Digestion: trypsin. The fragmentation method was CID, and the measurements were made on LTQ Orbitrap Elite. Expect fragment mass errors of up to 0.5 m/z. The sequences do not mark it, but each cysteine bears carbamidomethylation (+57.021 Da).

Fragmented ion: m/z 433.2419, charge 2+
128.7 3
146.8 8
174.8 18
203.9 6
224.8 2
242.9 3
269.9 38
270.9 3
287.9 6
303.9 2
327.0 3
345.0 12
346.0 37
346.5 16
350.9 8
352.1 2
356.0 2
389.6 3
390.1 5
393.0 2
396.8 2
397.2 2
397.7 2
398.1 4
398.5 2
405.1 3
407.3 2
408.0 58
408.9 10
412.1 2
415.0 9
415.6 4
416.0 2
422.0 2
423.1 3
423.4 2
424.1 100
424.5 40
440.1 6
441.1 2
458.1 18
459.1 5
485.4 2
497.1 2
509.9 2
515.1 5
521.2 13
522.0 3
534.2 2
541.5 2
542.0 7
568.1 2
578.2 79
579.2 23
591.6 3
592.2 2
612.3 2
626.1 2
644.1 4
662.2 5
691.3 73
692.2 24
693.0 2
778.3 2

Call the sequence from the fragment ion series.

The precursor sits at m/z 433.2419 with charge 2+, so the neutral mass is 864.469 Da.

y ions read from the C-terminal end; the starting point is water plus a proton (19.018):
y2 203.9: +184.9 = perhaps A + N, or G + K/Q (order unknown)
y3 350.9: +147.0 = F
y4 408.0: +57.1 = G
y5 521.2: +113.2 = L/I
y6 578.2: +57.0 = G
y7 691.3: +113.1 = L/I
y8 778.3: +87.0 = S
Intact peptide (MH+) less the final y ion: 87.2 = S

b-ion series, N-terminus onward, starting at 1.007 (a proton):
b2 174.8: +173.8 = maybe S + S
b3 287.9: +113.1 = L/I
b4 345.0: +57.1 = G
b5 458.1: +113.1 = L/I
b6 515.1: +57.0 = G
b7 662.2: +147.1 = F
MH+ - H2O - last b ion: 185.3 = perhaps A + N, or G + K/Q (order unknown)

These steps get as far as SSLGLGF[184.9 Da], leaving the gaps open. Any L could be I.

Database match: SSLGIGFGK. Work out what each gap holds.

Gap 184.9 -> GK (185.116)
Peptide mass: 864.471 Da (calculated).

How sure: confident
Marked peaks: a2 or y1 (146.8); b2 (174.8); y2 (203.9); b3-H2O (269.9); b3 (287.9); b4-H2O (327.0); b4 (345.0); y7(2+) (346.0); y3 (350.9); y8(2+) (389.6); y4 (408.0); y4 13C (408.9); p-H2O(2+) (424.1); b5-H2O (440.1); b5-H2O 13C (441.1); b5 (458.1); b5 13C (459.1); b6-H2O (497.1); b6 (515.1); y5 (521.2); y6 (578.2); y6 13C (579.2); b7-H2O (644.1); b7 (662.2); y7 (691.3); y7 13C (692.2); y8 (778.3)